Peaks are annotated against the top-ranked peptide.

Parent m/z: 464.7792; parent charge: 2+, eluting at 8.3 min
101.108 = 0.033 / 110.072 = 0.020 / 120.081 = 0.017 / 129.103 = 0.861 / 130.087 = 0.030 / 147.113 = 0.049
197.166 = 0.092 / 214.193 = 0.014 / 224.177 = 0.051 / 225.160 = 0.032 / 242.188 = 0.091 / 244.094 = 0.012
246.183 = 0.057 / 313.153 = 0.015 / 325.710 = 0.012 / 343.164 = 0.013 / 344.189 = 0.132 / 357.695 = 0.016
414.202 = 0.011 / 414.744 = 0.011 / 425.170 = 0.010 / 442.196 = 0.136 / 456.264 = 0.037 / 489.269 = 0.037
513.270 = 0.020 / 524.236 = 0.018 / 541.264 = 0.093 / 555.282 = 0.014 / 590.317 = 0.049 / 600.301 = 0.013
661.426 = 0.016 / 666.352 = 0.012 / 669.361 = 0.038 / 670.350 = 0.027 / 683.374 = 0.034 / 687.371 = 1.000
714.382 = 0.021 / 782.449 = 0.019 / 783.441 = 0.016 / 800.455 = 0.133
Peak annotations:
| m/z | ion |
|---|---|
| 147.11 | y1 +K |
| 246.18 | y2 +V |
| 489.27 | y4 +NE |
| 590.32 | y5 +T |
| 687.37 | y6 +P |
| 344.19 | y6(2+) |
| 800.46 | y7 +L |
| 242.19 | b2 +KL |
| 683.37 | b6 |
| 782.45 | b7 +V |
| 129.10 | y1-H2O |
| 130.09 | y1-NH3 |
| 669.36 | y6-H2O |
| 670.35 | y6-NH3 |
| 224.18 | b2-H2O |
| 225.16 | b2-NH3 |
| 666.35 | b6-NH3 |
| 101.11 | a1 |
| 214.19 | a2 |
| 456.26 | precursor-NH3(2+) |
| 244.09 | int. NE |
| 313.15 | int. PTN |
| 343.16 | int. NEV |
| 442.20 | int. PTNE |
| 541.26 | int. PTNEV |
Interpretation: KLPTNEVK (99%)
Modifications: none | Elemental formula: C41H73N11O13 | Precursor mass error: +5.3 ppm | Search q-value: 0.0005 | Protein: Oxaloacetate decarboxylase, alpha subunit (SAMN02745219_00413, A0A1M6BJ42) | Residues: 360-367 | Measured neutral mass: 927.544 Da | Order not shown by the fragments: N5-E6

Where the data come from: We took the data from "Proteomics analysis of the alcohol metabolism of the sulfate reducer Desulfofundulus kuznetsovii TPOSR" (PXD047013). Organism: Desulfofundulus sp. TPOSR. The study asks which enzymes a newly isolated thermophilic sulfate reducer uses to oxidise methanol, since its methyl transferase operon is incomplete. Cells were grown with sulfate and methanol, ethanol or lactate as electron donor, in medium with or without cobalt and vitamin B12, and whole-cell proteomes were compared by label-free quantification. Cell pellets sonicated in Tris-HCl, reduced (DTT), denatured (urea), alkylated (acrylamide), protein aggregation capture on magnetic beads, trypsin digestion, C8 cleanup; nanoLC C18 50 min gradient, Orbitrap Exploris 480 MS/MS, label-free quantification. Conditions of this sample: strain: TPOSR (DSM 110707); genome: GCF_011393055.1; material: cells; treatment: methanol (20 mM) as electron donor; time: mid-exponential phase. Protease: trypsin. MS2 spectra: HCD, acquired on Orbitrap Exploris 480.